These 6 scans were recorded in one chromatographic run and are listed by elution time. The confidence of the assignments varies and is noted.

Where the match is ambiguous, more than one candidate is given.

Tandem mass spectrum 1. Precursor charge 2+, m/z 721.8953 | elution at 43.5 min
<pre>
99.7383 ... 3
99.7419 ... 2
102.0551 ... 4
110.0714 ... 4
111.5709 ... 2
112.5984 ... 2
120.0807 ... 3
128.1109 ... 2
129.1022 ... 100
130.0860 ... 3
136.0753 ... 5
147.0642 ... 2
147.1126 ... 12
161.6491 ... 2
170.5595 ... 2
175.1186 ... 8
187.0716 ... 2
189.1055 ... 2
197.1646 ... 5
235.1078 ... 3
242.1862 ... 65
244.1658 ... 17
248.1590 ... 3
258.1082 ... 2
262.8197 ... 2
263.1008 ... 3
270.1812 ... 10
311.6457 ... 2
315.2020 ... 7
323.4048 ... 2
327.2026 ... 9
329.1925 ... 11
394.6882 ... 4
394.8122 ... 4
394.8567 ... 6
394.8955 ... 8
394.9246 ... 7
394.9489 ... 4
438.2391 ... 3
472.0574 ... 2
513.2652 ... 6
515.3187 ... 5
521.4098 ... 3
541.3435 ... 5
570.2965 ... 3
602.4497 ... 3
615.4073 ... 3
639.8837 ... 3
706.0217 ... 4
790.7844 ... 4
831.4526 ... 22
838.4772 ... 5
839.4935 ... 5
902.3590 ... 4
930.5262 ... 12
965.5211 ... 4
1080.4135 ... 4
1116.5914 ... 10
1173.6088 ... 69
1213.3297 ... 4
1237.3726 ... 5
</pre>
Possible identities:
1. (+57.02)-VIGGEVGATSSLAPK: 70%
Ion assignments:
<pre>
99.7383 ... 3 [unassigned]
99.7419 ... 2 [unassigned]
102.0551 ... 4 [Imm-E]
110.0714 ... 4 [unassigned]
111.5709 ... 2 [unassigned]
112.5984 ... 2 [unassigned]
120.0807 ... 3 [unassigned]
128.1109 ... 2 [unassigned]
129.1022 ... 100 [a1]
130.0860 ... 3 [y1-NH3]
136.0753 ... 5 [unassigned]
147.0642 ... 2 [unassigned]
147.1126 ... 12 [y1]
161.6491 ... 2 [unassigned]
170.5595 ... 2 [unassigned]
175.1186 ... 8 [unassigned]
187.0716 ... 2 [GE internal]
189.1055 ... 2 [unassigned]
197.1646 ... 5 [unassigned]
235.1078 ... 3 [unassigned]
242.1862 ... 65 [a2]
244.1658 ... 17 [y2]
248.1590 ... 3 [unassigned]
258.1082 ... 2 [unassigned]
262.8197 ... 2 [unassigned]
263.1008 ... 3 [unassigned]
270.1812 ... 10 [b2]
311.6457 ... 2 [unassigned]
315.2020 ... 7 [y3]
323.4048 ... 2 [unassigned]
327.2026 ... 9 [b3]
329.1925 ... 11 [unassigned]
394.6882 ... 4 [unassigned]
394.8122 ... 4 [unassigned]
394.8567 ... 6 [unassigned]
394.8955 ... 8 [unassigned]
394.9246 ... 7 [unassigned]
394.9489 ... 4 [unassigned]
438.2391 ... 3 [unassigned]
472.0574 ... 2 [unassigned]
513.2652 ... 6 [b5]
515.3187 ... 5 [y5]
521.4098 ... 3 [unassigned]
541.3435 ... 5 [unassigned]
570.2965 ... 3 [unassigned]
602.4497 ... 3 [unassigned]
615.4073 ... 3 [unassigned]
639.8837 ... 3 [unassigned]
706.0217 ... 4 [unassigned]
790.7844 ... 4 [unassigned]
831.4526 ... 22 [y9]
838.4772 ... 5 [unassigned]
839.4935 ... 5 [unassigned]
902.3590 ... 4 [unassigned]
930.5262 ... 12 [y10]
965.5211 ... 4 [unassigned]
1080.4135 ... 4 [unassigned]
1116.5914 ... 10 [y12]
1173.6088 ... 69 [y13]
1213.3297 ... 4 [unassigned]
1237.3726 ... 5 [unassigned]
</pre>

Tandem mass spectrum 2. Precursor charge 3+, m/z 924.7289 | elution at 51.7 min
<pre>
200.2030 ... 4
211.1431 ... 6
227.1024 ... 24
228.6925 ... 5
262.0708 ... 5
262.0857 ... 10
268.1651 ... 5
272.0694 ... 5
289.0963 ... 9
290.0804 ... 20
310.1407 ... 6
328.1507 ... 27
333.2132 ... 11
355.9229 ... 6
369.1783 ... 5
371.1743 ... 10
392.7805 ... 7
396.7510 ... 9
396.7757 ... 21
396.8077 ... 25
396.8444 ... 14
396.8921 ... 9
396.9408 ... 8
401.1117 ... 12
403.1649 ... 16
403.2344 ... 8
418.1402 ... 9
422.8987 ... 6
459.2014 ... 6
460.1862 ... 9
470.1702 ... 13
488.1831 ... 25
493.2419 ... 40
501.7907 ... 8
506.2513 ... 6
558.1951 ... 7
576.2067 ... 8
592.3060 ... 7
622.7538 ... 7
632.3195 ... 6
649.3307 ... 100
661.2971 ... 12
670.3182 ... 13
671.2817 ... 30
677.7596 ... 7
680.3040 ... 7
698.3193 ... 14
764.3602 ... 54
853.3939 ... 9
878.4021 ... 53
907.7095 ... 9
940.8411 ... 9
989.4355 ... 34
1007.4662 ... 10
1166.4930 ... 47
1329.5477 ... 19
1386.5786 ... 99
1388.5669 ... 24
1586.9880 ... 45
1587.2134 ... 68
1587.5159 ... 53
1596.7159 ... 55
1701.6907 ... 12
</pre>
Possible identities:
1. GTQC(+57.02)EIPETC(+57.02)PIGYC(+57.02)QNN(+0.98)GVC(+57.02)SVK: 90%
Modified residues: carbamidomethylation on C4, carbamidomethylation on C10, carbamidomethylation on C15, deamidation on N18 and carbamidomethylation on C21
Chemical formula: C112H178N32O42S4
Calculated monoisotopic mass: 2771.1659 Da
Precursor mass error: -0.4 ppm
Bond coverage: 11 of 23
Ion assignments:
<pre>
200.2030 ... 4 [unassigned]
211.1431 ... 6 [IP internal]
227.1024 ... 24 [PE internal]
228.6925 ... 5 [unassigned]
262.0708 ... 5 [unassigned]
262.0857 ... 10 [TC(+57.02) internal]
268.1651 ... 5 [PIG internal]
272.0694 ... 5 [C(+57.02)E-H2O internal]
289.0963 ... 9 [QC(+57.02) internal]
290.0804 ... 20 [C(+57.02)E internal]
310.1407 ... 6 [PET-H2O internal]
328.1507 ... 27 [PET internal]
333.2132 ... 11 [y3]
355.9229 ... 6 [unassigned]
369.1783 ... 5 [unassigned]
371.1743 ... 10 [C(+57.02)PI internal]
392.7805 ... 7 [unassigned]
396.7510 ... 9 [unassigned]
396.7757 ... 21 [unassigned]
396.8077 ... 25 [unassigned]
396.8444 ... 14 [unassigned]
396.8921 ... 9 [unassigned]
396.9408 ... 8 [unassigned]
401.1117 ... 12 [unassigned]
403.1649 ... 16 [C(+57.02)EI internal]
403.2344 ... 8 [unassigned]
418.1402 ... 9 [QC(+57.02)E internal]
422.8987 ... 6 [unassigned]
459.2014 ... 6 [unassigned]
460.1862 ... 9 [unassigned]
470.1702 ... 13 [unassigned]
488.1831 ... 25 [PETC(+57.02) internal]
493.2419 ... 40 [y4]
501.7907 ... 8 [unassigned]
506.2513 ... 6 [unassigned]
558.1951 ... 7 [b5-H2O]
576.2067 ... 8 [b5]
592.3060 ... 7 [y5]
622.7538 ... 7 [unassigned]
632.3195 ... 6 [unassigned]
649.3307 ... 100 [y6]
661.2971 ... 12 [unassigned]
670.3182 ... 13 [unassigned]
671.2817 ... 30 [b6-H2O]
677.7596 ... 7 [unassigned]
680.3040 ... 7 [unassigned]
698.3193 ... 14 [PETC(+57.02)PI internal]
764.3602 ... 54 [y7]
853.3939 ... 9 [unassigned]
878.4021 ... 53 [y8]
907.7095 ... 9 [unassigned]
940.8411 ... 9 [unassigned]
989.4355 ... 34 [y9-NH3]
1007.4662 ... 10 [unassigned]
1166.4930 ... 47 [y10]
1329.5477 ... 19 [y11]
1386.5786 ... 99 [b12]
1388.5669 ... 24 [unassigned]
1586.9880 ... 45 [unassigned]
1587.2134 ... 68 [unassigned]
1587.5159 ... 53 [unassigned]
1596.7159 ... 55 [y14]
1701.6907 ... 12 [unassigned]
</pre>

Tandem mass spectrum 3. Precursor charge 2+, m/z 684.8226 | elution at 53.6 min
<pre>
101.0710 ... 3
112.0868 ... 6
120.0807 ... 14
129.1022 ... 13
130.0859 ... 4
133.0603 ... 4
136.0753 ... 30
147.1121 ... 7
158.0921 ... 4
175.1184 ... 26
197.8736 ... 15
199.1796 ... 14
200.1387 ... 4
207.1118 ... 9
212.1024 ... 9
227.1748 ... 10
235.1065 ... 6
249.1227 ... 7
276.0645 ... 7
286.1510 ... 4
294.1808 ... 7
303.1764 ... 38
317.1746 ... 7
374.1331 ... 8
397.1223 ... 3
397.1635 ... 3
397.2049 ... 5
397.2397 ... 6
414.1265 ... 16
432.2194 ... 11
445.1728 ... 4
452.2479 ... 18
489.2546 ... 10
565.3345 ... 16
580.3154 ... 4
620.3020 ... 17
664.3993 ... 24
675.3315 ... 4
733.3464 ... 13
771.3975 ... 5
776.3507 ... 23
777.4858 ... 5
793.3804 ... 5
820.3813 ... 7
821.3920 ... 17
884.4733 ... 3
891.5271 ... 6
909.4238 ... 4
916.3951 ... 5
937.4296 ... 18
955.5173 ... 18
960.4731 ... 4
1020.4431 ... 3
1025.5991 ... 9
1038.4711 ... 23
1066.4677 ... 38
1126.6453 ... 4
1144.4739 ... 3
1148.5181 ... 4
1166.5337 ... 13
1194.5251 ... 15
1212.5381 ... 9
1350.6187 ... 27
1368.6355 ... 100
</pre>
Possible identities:
1. EFDALPIEEQR plus a sodium ion in place of a proton (+21.982 Da), site not determined: 90%
Ion assignments:
<pre>
101.0710 ... 3 [Imm-Q]
112.0868 ... 6 [Imm-R-NH3]
120.0807 ... 14 [Imm-F]
129.1022 ... 13 [unassigned]
130.0859 ... 4 [unassigned]
133.0603 ... 4 [unassigned]
136.0753 ... 30 [unassigned]
147.1121 ... 7 [unassigned]
158.0921 ... 4 [y1-NH3]
175.1184 ... 26 [y1]
197.8736 ... 15 [unassigned]
199.1796 ... 14 [unassigned]
200.1387 ... 4 [unassigned]
207.1118 ... 9 [unassigned]
212.1024 ... 9 [unassigned]
227.1748 ... 10 [unassigned]
235.1065 ... 6 [unassigned]
249.1227 ... 7 [unassigned]
276.0645 ... 7 [unassigned]
286.1510 ... 4 [y2-NH3]
294.1808 ... 7 [unassigned]
303.1764 ... 38 [y2]
317.1746 ... 7 [unassigned]
374.1331 ... 8 [unassigned]
397.1223 ... 3 [unassigned]
397.1635 ... 3 [unassigned]
397.2049 ... 5 [DALP internal]
397.2397 ... 6 [unassigned]
414.1265 ... 16 [b3]
432.2194 ... 11 [y3]
445.1728 ... 4 [unassigned]
452.2479 ... 18 [unassigned]
489.2546 ... 10 [unassigned]
565.3345 ... 16 [unassigned]
580.3154 ... 4 [unassigned]
620.3020 ... 17 [unassigned]
664.3993 ... 24 [unassigned]
675.3315 ... 4 [unassigned]
733.3464 ... 13 [unassigned]
771.3975 ... 5 [y6]
776.3507 ... 23 [unassigned]
777.4858 ... 5 [unassigned]
793.3804 ... 5 [unassigned]
820.3813 ... 7 [unassigned]
821.3920 ... 17 [unassigned]
884.4733 ... 3 [y7]
891.5271 ... 6 [unassigned]
909.4238 ... 4 [a8]
916.3951 ... 5 [unassigned]
937.4296 ... 18 [b8]
955.5173 ... 18 [y8]
960.4731 ... 4 [unassigned]
1020.4431 ... 3 [unassigned]
1025.5991 ... 9 [unassigned]
1038.4711 ... 23 [a9]
1066.4677 ... 38 [b9]
1126.6453 ... 4 [unassigned]
1144.4739 ... 3 [unassigned]
1148.5181 ... 4 [unassigned]
1166.5337 ... 13 [a10]
1194.5251 ... 15 [b10]
1212.5381 ... 9 [unassigned]
1350.6187 ... 27 [unassigned]
1368.6355 ... 100 [p]
</pre>

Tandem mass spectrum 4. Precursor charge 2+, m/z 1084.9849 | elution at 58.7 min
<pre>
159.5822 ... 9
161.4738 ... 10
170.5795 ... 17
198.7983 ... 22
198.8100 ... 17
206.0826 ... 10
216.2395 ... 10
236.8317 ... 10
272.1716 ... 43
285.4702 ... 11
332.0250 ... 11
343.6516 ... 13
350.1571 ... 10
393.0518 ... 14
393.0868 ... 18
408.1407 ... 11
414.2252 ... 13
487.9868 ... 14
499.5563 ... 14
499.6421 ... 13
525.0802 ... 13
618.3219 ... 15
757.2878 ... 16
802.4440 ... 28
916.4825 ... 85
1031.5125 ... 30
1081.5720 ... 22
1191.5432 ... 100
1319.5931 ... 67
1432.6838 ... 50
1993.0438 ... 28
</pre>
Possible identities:
1. SEYEDLLQC(+57.02)N(+0.98)NLASSATPR: 85%
Modified residues: carbamidomethylation on C9 and deamidation on N10
Chemical formula: C89H141N25O36S
Calculated monoisotopic mass: 2167.9692 Da
Precursor mass error: -6.4 ppm
Bond coverage: 8 of 18
Ion assignments:
<pre>
159.5822 ... 9 [unassigned]
161.4738 ... 10 [unassigned]
170.5795 ... 17 [unassigned]
198.7983 ... 22 [unassigned]
198.8100 ... 17 [unassigned]
206.0826 ... 10 [unassigned]
216.2395 ... 10 [unassigned]
236.8317 ... 10 [unassigned]
272.1716 ... 43 [y2]
285.4702 ... 11 [unassigned]
332.0250 ... 11 [unassigned]
343.6516 ... 13 [unassigned]
350.1571 ... 10 [unassigned]
393.0518 ... 14 [unassigned]
393.0868 ... 18 [unassigned]
408.1407 ... 11 [YED internal]
414.2252 ... 13 [unassigned]
487.9868 ... 14 [unassigned]
499.5563 ... 14 [unassigned]
499.6421 ... 13 [unassigned]
525.0802 ... 13 [unassigned]
618.3219 ... 15 [y6]
757.2878 ... 16 [unassigned]
802.4440 ... 28 [y8]
916.4825 ... 85 [y9]
1031.5125 ... 30 [y10]
1081.5720 ... 22 [unassigned]
1191.5432 ... 100 [y11]
1319.5931 ... 67 [y12]
1432.6838 ... 50 [y13]
1993.0438 ... 28 [unassigned]
</pre>

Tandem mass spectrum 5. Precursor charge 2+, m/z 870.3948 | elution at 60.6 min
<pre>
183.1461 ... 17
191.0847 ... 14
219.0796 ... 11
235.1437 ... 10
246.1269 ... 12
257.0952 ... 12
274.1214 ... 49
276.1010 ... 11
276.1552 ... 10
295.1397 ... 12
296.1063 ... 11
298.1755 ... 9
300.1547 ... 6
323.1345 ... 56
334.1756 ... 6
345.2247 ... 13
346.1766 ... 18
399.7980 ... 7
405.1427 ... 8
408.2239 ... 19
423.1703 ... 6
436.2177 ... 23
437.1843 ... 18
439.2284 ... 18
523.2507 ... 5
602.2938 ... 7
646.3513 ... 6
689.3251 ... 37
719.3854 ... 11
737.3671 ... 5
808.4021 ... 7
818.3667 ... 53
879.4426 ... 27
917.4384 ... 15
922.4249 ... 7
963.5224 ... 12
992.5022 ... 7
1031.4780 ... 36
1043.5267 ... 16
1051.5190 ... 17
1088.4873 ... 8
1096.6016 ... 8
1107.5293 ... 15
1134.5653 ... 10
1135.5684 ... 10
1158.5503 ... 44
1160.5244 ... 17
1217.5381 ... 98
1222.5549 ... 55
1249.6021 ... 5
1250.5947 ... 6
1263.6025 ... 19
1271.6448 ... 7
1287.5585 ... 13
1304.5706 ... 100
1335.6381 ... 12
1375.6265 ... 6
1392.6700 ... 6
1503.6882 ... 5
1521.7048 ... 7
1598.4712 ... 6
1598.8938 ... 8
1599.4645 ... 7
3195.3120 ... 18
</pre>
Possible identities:
1. QN(-17.03)PLSGENVESYTYR: 45%
2. Q(-17.03)NPLSGENVESYTYR: 25%
The fragments leave the site open.
Ion assignments (top candidate):
<pre>
183.1461 ... 17 [unassigned]
191.0847 ... 14 [unassigned]
219.0796 ... 11 [unassigned]
235.1437 ... 10 [unassigned]
246.1269 ... 12 [unassigned]
257.0952 ... 12 [unassigned]
274.1214 ... 49 [unassigned]
276.1010 ... 11 [unassigned]
276.1552 ... 10 [unassigned]
295.1397 ... 12 [a3]
296.1063 ... 11 [unassigned]
298.1755 ... 9 [PLS internal]
300.1547 ... 6 [unassigned]
323.1345 ... 56 [b3]
334.1756 ... 6 [unassigned]
345.2247 ... 13 [unassigned]
346.1766 ... 18 [unassigned]
399.7980 ... 7 [unassigned]
405.1427 ... 8 [unassigned]
408.2239 ... 19 [a4]
423.1703 ... 6 [unassigned]
436.2177 ... 23 [b4]
437.1843 ... 18 [unassigned]
439.2284 ... 18 [y3]
523.2507 ... 5 [b5]
602.2938 ... 7 [y4]
646.3513 ... 6 [unassigned]
689.3251 ... 37 [y5]
719.3854 ... 11 [unassigned]
737.3671 ... 5 [unassigned]
808.4021 ... 7 [unassigned]
818.3667 ... 53 [y6]
879.4426 ... 27 [unassigned]
917.4384 ... 15 [y7]
922.4249 ... 7 [b9]
963.5224 ... 12 [unassigned]
992.5022 ... 7 [unassigned]
1031.4780 ... 36 [y8]
1043.5267 ... 16 [unassigned]
1051.5190 ... 17 [unassigned]
1088.4873 ... 8 [unassigned]
1096.6016 ... 8 [unassigned]
1107.5293 ... 15 [unassigned]
1134.5653 ... 10 [unassigned]
1135.5684 ... 10 [unassigned]
1158.5503 ... 44 [unassigned]
1160.5244 ... 17 [y9]
1217.5381 ... 98 [y10]
1222.5549 ... 55 [unassigned]
1249.6021 ... 5 [unassigned]
1250.5947 ... 6 [unassigned]
1263.6025 ... 19 [unassigned]
1271.6448 ... 7 [unassigned]
1287.5585 ... 13 [y11-NH3]
1304.5706 ... 100 [y11]
1335.6381 ... 12 [unassigned]
1375.6265 ... 6 [unassigned]
1392.6700 ... 6 [unassigned]
1503.6882 ... 5 [unassigned]
1521.7048 ... 7 [unassigned]
1598.4712 ... 6 [unassigned]
1598.8938 ... 8 [unassigned]
1599.4645 ... 7 [unassigned]
3195.3120 ... 18 [unassigned]
</pre>

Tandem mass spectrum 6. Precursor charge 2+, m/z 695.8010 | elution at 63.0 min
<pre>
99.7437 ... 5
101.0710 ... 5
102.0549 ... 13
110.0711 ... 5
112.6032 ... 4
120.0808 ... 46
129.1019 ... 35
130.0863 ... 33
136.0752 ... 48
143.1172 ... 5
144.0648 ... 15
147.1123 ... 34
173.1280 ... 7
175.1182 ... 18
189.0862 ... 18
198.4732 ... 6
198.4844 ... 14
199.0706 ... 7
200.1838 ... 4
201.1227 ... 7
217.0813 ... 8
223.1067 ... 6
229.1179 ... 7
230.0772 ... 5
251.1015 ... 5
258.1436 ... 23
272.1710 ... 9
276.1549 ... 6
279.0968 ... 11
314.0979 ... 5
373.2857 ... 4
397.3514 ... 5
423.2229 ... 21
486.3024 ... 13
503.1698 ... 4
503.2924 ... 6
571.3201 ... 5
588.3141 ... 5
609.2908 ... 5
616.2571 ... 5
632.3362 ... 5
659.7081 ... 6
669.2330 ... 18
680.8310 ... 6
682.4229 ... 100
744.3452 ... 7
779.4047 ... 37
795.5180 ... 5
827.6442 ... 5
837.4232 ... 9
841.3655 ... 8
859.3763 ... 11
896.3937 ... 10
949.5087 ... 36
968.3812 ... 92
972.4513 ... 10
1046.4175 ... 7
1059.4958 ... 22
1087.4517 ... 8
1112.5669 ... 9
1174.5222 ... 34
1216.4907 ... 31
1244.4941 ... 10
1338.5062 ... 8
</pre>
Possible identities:
1. DTDSLDLADFEK with a sodium ion in place of a proton (+21.982 Da); the site is not settled: 90%
Ion assignments:
<pre>
99.7437 ... 5 [unassigned]
101.0710 ... 5 [unassigned]
102.0549 ... 13 [Imm-E]
110.0711 ... 5 [unassigned]
112.6032 ... 4 [unassigned]
120.0808 ... 46 [Imm-F]
129.1019 ... 35 [y1-H2O]
130.0863 ... 33 [y1-NH3]
136.0752 ... 48 [unassigned]
143.1172 ... 5 [unassigned]
144.0648 ... 15 [unassigned]
147.1123 ... 34 [y1]
173.1280 ... 7 [SL-CO internal]
175.1182 ... 18 [unassigned]
189.0862 ... 18 [a2]
198.4732 ... 6 [unassigned]
198.4844 ... 14 [unassigned]
199.0706 ... 7 [b2-H2O]
200.1838 ... 4 [unassigned]
201.1227 ... 7 [SL internal]
217.0813 ... 8 [b2]
223.1067 ... 6 [LD(+21.98)-CO internal]
229.1179 ... 7 [unassigned]
230.0772 ... 5 [unassigned]
251.1015 ... 5 [LD(+21.98) internal]
258.1436 ... 23 [y2-H2O]
272.1710 ... 9 [unassigned]
276.1549 ... 6 [y2]
279.0968 ... 11 [unassigned]
314.0979 ... 5 [b3-H2O]
373.2857 ... 4 [unassigned]
397.3514 ... 5 [unassigned]
423.2229 ... 21 [y3]
486.3024 ... 13 [unassigned]
503.1698 ... 4 [unassigned]
503.2924 ... 6 [unassigned]
571.3201 ... 5 [unassigned]
588.3141 ... 5 [unassigned]
609.2908 ... 5 [y5]
616.2571 ... 5 [unassigned]
632.3362 ... 5 [unassigned]
659.7081 ... 6 [unassigned]
669.2330 ... 18 [b6]
680.8310 ... 6 [unassigned]
682.4229 ... 100 [unassigned]
744.3452 ... 7 [unassigned]
779.4047 ... 37 [unassigned]
795.5180 ... 5 [unassigned]
827.6442 ... 5 [unassigned]
837.4232 ... 9 [unassigned]
841.3655 ... 8 [y7-H2O]
859.3763 ... 11 [y7]
896.3937 ... 10 [unassigned]
949.5087 ... 36 [unassigned]
968.3812 ... 92 [b9]
972.4513 ... 10 [unassigned]
1046.4175 ... 7 [unassigned]
1059.4958 ... 22 [y9]
1087.4517 ... 8 [unassigned]
1112.5669 ... 9 [unassigned]
1174.5222 ... 34 [y10]
1216.4907 ... 31 [a11]
1244.4941 ... 10 [b11]
1338.5062 ... 8 [unassigned]
</pre>

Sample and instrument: Taxon: Schistosoma mansoni. Sample conditions: material: esophageal fragment of adult worm; time: adult, 45 days after mouse infection. Protease for the digest: trypsin. MS instrument: Q Exactive HF.